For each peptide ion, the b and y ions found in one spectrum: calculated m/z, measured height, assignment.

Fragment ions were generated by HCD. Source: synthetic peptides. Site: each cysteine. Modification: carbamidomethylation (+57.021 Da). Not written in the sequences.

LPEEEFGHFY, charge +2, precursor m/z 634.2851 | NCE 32
182.081 100 y1
211.144 140 b2
329.150 290 y2
340.187 40 b3
400.174 60 y6++
466.208 160 y3
469.229 50 b4
470.214 180 b8++
523.230 160 y4
543.748 30 b9++
577.743 999 y9++
598.272 30 b5
670.298 180 y5
799.341 150 y6
802.362 80 b7
928.384 300 y7
939.421 110 b8
1057.426 390 y8
1154.479 160 y9

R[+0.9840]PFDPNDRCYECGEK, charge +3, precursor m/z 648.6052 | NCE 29
147.113 33 y1
493.208 33 y4
551.226 33 y8++
714.288 999 y11++
771.801 393 y12++
845.335 590 y13++
893.862 377 y14++

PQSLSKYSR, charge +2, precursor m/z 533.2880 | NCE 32
175.119 140 y1
226.119 380 b2
313.151 140 b3
420.732 30 y7++
425.214 110 y3
426.235 30 b4
484.762 190 y8++
553.309 90 y4
640.341 300 y5
753.425 150 y6
840.457 999 y7
891.457 30 b8
968.516 230 y8

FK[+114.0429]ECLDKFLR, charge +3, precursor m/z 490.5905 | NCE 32
175.119 300 y1
282.187 170 y4++
288.203 230 y2
339.700 80 y5++
390.214 110 b2
396.242 70 y6++
435.271 839 y3
476.258 300 y7++
519.256 90 b3
540.779 999 y8++
563.366 589 y4
661.848 529 y9++
678.393 869 y5
679.287 50 b4
791.477 230 y6
907.398 50 b6
951.508 240 y7
1080.551 220 y8